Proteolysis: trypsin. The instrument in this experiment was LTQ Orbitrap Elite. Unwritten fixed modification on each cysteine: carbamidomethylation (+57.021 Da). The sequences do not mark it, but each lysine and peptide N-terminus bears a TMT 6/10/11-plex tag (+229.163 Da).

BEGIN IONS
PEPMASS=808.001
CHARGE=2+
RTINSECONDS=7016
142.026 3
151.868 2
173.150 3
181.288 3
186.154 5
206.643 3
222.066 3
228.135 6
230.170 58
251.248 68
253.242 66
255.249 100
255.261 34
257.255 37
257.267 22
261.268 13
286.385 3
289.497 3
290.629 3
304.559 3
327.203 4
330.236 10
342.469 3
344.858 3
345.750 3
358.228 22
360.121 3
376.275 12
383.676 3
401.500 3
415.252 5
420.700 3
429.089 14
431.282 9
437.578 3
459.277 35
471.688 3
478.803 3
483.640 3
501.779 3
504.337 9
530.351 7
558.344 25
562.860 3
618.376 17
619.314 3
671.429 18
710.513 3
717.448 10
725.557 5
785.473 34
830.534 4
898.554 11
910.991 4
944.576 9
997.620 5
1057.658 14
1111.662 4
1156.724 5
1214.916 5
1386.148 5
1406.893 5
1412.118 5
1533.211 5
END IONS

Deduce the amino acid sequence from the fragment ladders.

The neutral mass is 1613.987 Da for the 2+ precursor at m/z 808.001.

With water plus a proton (19.018) as the starting point, the y ladder from the C-terminus reads:
y1 376.275: +357.257 = K(+229.16)
y2 504.337: +128.062 = Q
y3 618.376: +114.039 = N
y4 717.448: +99.072 = V
y5 830.534: +113.086 = L/I
y6 944.576: +114.042 = N
y7 1057.658: +113.082 = L/I
y8 1156.724: +99.066 = V
Gap from the last y ion to MH+: 458.27 = tentatively Q + T, after taking off the terminal +229.16, order unknown

b ladder, read from the N-terminal end, beginning with a proton (1.007):
b1 358.228: +357.221 = Q with the terminal +229.16
b2 459.277: +101.049 = T
b3 558.344: +99.067 = V
b4 671.429: +113.085 = L/I
b5 785.473: +114.044 = N
b6 898.554: +113.081 = L/I
b7 997.620: +99.066 = V
b8 1111.662: +114.042 = N
Beyond the last b ion, up to the whole peptide (MH+, less water): 485.32 = tentatively K(+229.16) + Q, order unknown

Matched to QTVLNLVNQK, 1613.987 Da calc. Telling L from I takes more than these masses.

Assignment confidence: 99%
Fragment ions: 230.170 (intact tag); 459.277 (b2+); 785.473 (b5+); 558.344 (b3+); 358.228 (b1+); 671.429 (b4+); 618.376 (y3+); 1057.658 (y7+); 376.275 (y1+); 898.554 (b6+); 330.236 (a1+); 717.448 (y4+); 504.337 (y2+); 431.282 (a2+); 944.576 (y6+); 530.351 (a3+); 1156.724 (y8+); 997.620 (b7+); 327.203 (internal VLN); 1111.662 (b8+); 830.534 (y5+)